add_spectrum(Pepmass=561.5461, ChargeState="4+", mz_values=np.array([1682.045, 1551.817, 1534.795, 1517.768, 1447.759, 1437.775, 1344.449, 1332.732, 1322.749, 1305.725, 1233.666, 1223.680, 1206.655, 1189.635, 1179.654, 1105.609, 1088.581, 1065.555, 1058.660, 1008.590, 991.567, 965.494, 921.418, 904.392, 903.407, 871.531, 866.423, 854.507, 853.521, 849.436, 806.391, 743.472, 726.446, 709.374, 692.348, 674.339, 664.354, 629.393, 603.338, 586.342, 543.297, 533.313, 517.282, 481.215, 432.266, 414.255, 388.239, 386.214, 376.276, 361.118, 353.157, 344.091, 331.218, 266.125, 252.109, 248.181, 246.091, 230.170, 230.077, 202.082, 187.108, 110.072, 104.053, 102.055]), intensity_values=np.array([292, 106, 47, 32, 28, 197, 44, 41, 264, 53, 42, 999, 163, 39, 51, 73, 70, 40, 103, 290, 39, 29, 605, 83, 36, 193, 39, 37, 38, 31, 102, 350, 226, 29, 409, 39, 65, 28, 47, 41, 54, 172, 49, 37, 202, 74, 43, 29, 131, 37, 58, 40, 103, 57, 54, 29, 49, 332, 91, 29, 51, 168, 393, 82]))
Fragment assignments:
376.276  y(1)
743.472  y(4)
871.531  y(5)
1008.590  y(6)
1223.680  y(8)
1322.749  y(9)
1437.775  y(10)
1551.817  y(11)
331.218  b(1)
432.266  b(2)
692.348  b(4)
806.391  b(5)
921.418  b(6)
629.393  y(3)-NH3
726.446  y(4)-NH3
854.507  y(5)-NH3
991.567  y(6)-NH3
1105.609  y(7)-NH3
1206.655  y(8)-NH3
603.338  y(8)-H2O^2+
1305.725  y(9)-NH3
1534.795  y(11)-NH3
414.255  b(2)-H2O
543.297  b(3)-H2O
674.339  b(4)-H2O
903.407  b(6)-H2O
904.392  b(6)-NH3
533.313  a(3)
664.354  a(4)
202.082  int(ND-CO)
230.077  int(ND)
246.091  int(MN)
252.109  int(NH)
266.125  int(HQ)
353.157  int(TNH)
361.118  int(MND)
481.215  int(TNHQ)
102.055  imm. E
104.053  imm. M
110.072  imm. H
230.170  tag ion
What it could be:
1) [TMT6plex]-TTEMNDVTNHQPNRK[TMT6plex] | firm, 99%
Modified residues: a TMT 6/10/11-plex tag on the N-terminus and a TMT 6/10/11-plex tag on K15 | Molecular formula: C87[13C]8H157N27[15N]2O31S | Calculated monoisotopic mass: 2242.1530 Da | Precursor mass error: +1.0 ppm | Intensity explained: 84% | Measured neutral mass: 2242.155 Da | Order not fixed by the main ion series: E3-M4, T8-N9, P12-R14

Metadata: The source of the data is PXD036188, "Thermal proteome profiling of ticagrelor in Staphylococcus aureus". Material from Staphylococcus aureus was analysed. Conditions of this sample: tmt mix: ticagrelor doses and temperatures (2D thermal proteome profiling). The protease here was trypsin. MS instrument: Q Exactive.